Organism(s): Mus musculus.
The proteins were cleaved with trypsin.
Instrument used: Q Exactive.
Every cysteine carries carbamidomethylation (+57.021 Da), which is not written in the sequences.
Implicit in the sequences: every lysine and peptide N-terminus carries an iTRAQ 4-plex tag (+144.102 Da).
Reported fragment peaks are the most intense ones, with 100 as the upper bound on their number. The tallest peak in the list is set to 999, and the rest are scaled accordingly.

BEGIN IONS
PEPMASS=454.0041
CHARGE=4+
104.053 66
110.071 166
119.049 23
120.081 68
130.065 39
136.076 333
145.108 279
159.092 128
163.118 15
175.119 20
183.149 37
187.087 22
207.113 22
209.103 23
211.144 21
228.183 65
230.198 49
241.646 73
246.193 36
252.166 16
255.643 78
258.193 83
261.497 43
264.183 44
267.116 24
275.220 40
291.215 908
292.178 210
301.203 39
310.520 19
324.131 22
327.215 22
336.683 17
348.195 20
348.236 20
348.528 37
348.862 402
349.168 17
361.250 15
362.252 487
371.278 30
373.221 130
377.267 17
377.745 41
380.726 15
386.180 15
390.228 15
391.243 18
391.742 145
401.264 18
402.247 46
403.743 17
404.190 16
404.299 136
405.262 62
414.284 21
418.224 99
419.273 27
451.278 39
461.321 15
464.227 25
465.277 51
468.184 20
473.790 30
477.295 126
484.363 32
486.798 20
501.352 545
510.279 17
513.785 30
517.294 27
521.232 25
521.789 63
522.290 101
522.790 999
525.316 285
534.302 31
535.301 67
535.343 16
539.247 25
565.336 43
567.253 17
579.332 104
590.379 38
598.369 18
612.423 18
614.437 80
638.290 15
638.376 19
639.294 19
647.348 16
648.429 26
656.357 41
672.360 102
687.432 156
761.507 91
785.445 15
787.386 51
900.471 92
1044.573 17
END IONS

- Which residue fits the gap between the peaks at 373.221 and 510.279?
  It works out to 137.058, which fits histidine (H) (residue mass 137.059).

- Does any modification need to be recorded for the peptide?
  No modifications to list.

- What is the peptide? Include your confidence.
  LDHKFDLMYAK
Estimated confidence: high, 99%

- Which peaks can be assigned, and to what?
  291.215 -> y1, 362.252 -> y2, 525.316 -> y3, 656.357 -> y4, 258.193 -> b1, 373.221 -> b2, 510.279 -> b3, 255.643 -> b3++, 391.742 -> b4++, 261.497 -> b4+++, 465.277 -> b5++, 310.520 -> b5+++, 1044.573 -> b6, 522.790 -> b6++, 348.862 -> b6+++, 579.332 -> b7++, 513.785 -> b6-H2O++, 230.198 -> a1, 535.301 -> internal KFD, 672.360 -> internal DHKF, 104.053 -> M immonium, 110.071 -> H immonium, 120.081 -> F immonium, 136.076 -> Y immonium, 145.108 -> intact tag

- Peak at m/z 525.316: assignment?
  Ion y3 is the peak at m/z 525.316: the last 3 residues (YAK), charge 1+.

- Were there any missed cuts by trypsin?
  missed=1; after K4.

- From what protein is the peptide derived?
  Tubulin alpha chain-like 3 (Tubal3, Q3UX10), residues 398 to 408; number of other genes with the same peptide: 7.

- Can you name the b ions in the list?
  b1, b2, b3, b4, b5, b6 and b7.